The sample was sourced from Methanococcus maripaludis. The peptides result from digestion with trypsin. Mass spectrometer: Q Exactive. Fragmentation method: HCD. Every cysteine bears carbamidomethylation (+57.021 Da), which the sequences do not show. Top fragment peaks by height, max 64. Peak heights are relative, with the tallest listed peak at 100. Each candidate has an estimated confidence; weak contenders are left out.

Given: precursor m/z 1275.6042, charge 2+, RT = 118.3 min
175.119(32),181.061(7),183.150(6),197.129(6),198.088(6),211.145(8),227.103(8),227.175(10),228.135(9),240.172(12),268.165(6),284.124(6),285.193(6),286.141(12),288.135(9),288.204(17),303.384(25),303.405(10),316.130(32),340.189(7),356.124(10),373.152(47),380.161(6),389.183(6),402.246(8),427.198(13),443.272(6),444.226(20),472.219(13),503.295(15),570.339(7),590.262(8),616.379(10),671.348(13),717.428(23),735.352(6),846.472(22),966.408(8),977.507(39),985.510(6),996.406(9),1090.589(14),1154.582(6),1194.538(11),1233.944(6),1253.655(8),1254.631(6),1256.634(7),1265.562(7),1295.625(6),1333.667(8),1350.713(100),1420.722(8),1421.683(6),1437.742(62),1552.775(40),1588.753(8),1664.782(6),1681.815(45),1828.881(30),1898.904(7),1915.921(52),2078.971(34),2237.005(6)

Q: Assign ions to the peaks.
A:
m/z 175.119: y1 +R
m/z 288.204: y2 +L
m/z 402.246: y3 +N
m/z 503.295: y4 +T
m/z 616.379: y5 +L
m/z 717.428: y6 +T
m/z 846.472: y7 +E
m/z 977.507: y8 +M
m/z 1090.589: y9 +L
m/z 1253.655: y10 +Y
m/z 1350.713: y11 +P
m/z 1437.742: y12 +S
m/z 1552.775: y13 +D
m/z 1681.815: y14 +E
m/z 1828.881: y15 +F
m/z 1915.921: y16 +S
m/z 2078.971: y17 +Y
m/z 316.130: b2 +WE
m/z 373.152: b3 +G
m/z 472.219: b4 +V
m/z 1420.722: y12-NH3
m/z 1664.782: y14-NH3
m/z 1898.904: y16-NH3
m/z 288.135: a2
m/z 444.226: a4
m/z 228.135: internal NL
m/z 286.141: internal EGV

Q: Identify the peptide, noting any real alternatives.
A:
  WEGVYSFEDSPYLMETLTNLR 0.99

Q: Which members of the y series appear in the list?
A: y1, y2, y3, y4, y5, y6, y7, y8, y9, y10, y11, y12, y13, y14, y15, y16 and y17.

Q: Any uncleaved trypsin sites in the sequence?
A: No missed cleavages.

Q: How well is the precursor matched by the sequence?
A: +6.0 ppm, based on a calculated m/z of 1275.5965.